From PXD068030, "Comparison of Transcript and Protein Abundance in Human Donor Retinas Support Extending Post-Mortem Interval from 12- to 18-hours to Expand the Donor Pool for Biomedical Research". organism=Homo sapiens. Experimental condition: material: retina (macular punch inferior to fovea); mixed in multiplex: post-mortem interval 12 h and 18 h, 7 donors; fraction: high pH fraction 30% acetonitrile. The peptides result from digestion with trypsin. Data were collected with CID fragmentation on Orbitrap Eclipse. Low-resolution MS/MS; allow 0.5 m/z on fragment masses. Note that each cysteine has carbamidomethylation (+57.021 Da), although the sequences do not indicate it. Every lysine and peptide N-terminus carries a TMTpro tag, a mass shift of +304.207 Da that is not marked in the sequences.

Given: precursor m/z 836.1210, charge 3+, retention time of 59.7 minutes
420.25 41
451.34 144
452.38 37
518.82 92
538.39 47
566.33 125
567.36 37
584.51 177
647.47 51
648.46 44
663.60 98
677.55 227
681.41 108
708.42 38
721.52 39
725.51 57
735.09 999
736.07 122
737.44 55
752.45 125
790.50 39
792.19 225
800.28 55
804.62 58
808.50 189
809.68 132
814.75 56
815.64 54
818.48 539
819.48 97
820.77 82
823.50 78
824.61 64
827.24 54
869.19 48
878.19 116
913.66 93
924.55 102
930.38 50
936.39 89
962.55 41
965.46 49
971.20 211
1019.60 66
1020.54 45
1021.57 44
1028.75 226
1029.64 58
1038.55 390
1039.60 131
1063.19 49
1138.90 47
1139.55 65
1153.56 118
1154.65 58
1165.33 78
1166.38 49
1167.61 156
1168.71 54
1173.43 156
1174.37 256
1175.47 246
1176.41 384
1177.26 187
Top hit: KLGEMWN[Deamidated]NTAADDK
Reliability: 0.90
Next best: KLGEMWNN[Deamidated]TAADDK [0.05]
Positional isomers that this scan does not fully resolve.
Chemical formula: C91[13C]21H179N21[15N]6O34S
Monoisotopic mass: 2505.3355 Da
Mass error: +2.3 ppm
Share of listed intensity explained: 51%
Bonds covered: 12 of 13
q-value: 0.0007
Explained peaks, taking the likeliest candidate: 451.34 [y1], 452.38 [y1 iso1], 518.82 [b4^2], 566.33 [y2], 567.36 [y2 iso1], 584.51 [b5^2], 677.55 [b6^2], 681.41 [y3], 735.09 [b7^2], 737.44 [b1], 752.45 [y4], 792.19 [b8^2], 800.28 [y11^2], 823.50 [y5], 878.19 [b10^2], 913.66 [b11^2], 924.55 [y6], 971.20 [b12^2], 1028.75 [b13^2], 1038.55 [y7], 1039.60 [y7 iso1], 1153.56 [y8], 1154.65 [y8 iso1], 1167.61 [b5], 1168.71 [b5 iso1]